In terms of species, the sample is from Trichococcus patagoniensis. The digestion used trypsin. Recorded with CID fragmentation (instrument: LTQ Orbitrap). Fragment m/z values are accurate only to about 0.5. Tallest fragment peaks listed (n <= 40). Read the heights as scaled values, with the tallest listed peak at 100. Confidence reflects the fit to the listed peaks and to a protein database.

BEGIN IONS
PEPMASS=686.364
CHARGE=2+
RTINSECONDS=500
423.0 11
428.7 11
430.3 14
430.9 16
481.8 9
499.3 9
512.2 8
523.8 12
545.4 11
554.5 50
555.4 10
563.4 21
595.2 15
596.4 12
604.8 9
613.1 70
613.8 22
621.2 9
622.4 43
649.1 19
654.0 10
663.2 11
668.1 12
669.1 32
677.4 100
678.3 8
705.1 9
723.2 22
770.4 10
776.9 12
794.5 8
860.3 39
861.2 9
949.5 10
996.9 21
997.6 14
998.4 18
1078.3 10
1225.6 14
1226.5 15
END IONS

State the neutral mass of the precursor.
Neutral mass: 1370.713 Da; formula: (m/z − 1.00728) × 2.

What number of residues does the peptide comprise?
It has 11 residues.

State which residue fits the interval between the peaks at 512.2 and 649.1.
The separation is 136.9, consistent with histidine (H) at residue mass 137.1.

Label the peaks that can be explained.
423.0 (y3 +FEK) | 595.2 (y5 +AT) | 723.2 (y6 +K) | 860.3 (y7 +H) | 997.6 (y8 +H) | 499.3 (y8^2+) | 563.4 (y9^2+ +Q) | 512.2 (b4) | 649.1 (b5 +H) | 949.5 (b8 +KAT) | 1225.6 (b10 +FE) | 1078.3 (b9-H2O) | 613.1 (y10^2+ or b10^2+) | 677.4 (p-H2O^2+) | 861.2 (y7 isotope)

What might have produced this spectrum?
FVQHHKATFEK
P(correct): 0.99